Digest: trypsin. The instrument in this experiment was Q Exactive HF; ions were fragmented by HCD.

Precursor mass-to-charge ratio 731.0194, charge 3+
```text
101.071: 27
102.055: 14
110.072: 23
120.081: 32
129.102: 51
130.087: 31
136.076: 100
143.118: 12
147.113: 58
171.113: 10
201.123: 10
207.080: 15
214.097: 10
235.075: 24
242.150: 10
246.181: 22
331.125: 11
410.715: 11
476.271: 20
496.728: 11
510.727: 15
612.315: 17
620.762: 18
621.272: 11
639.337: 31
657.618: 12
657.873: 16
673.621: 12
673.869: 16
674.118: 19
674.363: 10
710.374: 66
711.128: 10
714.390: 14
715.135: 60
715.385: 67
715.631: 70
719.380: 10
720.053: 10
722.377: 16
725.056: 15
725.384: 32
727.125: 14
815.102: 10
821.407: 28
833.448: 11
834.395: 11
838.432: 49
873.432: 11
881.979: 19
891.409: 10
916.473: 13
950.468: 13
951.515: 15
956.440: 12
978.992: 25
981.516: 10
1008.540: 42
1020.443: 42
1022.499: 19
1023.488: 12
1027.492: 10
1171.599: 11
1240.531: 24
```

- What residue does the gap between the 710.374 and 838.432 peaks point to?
  They sit 128.058 apart, and that matches glutamine (Q) (residue mass 128.059).

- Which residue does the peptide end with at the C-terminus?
  It is lysine (K).

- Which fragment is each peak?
  147.113 y1 +K
246.181 y2 +V
476.271 y4 +TE
639.337 y5 +Y
710.374 y6 +A
838.432 y7 +Q
951.515 y8 +L
1008.540 y9 +G
1171.599 y10 +Y
950.468 y17^2
978.992 y18^2 +G
1022.499 y19^2 +S
235.075 b2 +M[+15.9949]S
891.409 b9
1020.443 b10 +E
510.727 b10^2
1240.531 b12 +YG
620.762 b12^2
129.102 y1-H2O
130.087 y1-NH3
821.407 y7-NH3
410.715 y7-H2O^2
956.440 b10-CH4SO
207.080 a2
143.118 LG-CO internal
171.113 LG internal
242.150 LQ internal
101.071 Q immonium
102.055 E immonium
136.076 Y immonium

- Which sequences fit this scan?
  M[+15.9949]SGSGRELGEYGLQAYTEVK
How sure: 0.99
Next best: none in contention

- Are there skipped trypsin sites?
  Yes, 1: after R6.

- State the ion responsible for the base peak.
  The ion observed at m/z 136.076 is Y immonium. It represents the immonium ion of tyrosine.

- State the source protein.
  Aldehyde dehydrogenase, mitochondrial (Aldh2, P47738), residues 489 to 508.